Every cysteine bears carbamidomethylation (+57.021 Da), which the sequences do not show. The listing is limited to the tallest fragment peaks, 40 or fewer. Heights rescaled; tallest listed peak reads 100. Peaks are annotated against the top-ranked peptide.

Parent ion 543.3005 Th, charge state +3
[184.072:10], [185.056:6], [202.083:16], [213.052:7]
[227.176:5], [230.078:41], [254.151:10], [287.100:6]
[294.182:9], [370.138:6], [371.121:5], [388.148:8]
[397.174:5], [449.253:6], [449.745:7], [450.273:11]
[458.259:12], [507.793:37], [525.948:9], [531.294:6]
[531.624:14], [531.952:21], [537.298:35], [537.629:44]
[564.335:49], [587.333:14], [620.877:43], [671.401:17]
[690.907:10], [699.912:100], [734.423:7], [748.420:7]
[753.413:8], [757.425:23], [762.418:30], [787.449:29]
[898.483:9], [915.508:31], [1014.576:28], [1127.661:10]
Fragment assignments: nothing assigned
Shortlist: no confident match

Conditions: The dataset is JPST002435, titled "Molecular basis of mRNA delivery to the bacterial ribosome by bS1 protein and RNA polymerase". The sample material stems from Escherichia coli. Experimental condition: fraction: peptide SEC fraction 10. Digestion of the proteins employed trypsin. The spectra come from Orbitrap Fusion Lumos, and fragmentation was by HCD.